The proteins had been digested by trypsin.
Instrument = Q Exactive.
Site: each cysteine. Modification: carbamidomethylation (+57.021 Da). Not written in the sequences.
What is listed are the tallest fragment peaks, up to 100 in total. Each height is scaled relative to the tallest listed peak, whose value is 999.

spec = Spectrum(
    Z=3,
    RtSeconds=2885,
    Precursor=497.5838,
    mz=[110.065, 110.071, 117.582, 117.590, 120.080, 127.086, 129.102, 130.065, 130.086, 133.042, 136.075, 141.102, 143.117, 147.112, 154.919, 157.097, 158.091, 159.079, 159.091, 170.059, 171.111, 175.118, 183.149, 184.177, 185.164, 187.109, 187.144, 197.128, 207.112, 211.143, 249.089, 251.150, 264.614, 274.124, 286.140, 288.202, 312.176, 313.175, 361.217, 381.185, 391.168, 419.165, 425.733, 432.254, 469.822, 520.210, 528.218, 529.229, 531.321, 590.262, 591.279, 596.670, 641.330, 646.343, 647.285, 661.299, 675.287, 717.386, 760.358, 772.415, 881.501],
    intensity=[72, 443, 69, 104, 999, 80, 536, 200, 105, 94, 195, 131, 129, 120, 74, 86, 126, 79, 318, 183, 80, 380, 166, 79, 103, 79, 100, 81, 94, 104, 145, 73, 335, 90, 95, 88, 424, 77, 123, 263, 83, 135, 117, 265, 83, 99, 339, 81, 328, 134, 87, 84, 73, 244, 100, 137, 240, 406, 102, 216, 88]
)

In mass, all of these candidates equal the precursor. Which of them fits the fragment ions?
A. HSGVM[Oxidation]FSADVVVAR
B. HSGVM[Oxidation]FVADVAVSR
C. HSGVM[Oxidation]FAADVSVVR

B, i.e. HSGVM[Oxidation]FVADVAVSR.

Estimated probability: 0.99
Identified fragments: y1+ (175.118), y3+ (361.217), y4+ (432.254), y5+ (531.321), y6+ (646.343), y7+ (717.386), b4+ (381.185), b5+ (528.218), b5++ (264.614), b6+ (675.287), y1-NH3+ (158.091), internal GV-CO (129.102), internal VA-CO (143.117), internal GV (157.097), internal VA (171.111), internal VS (187.109), internal VAD (286.140), immonium H (110.071), immonium F (120.080)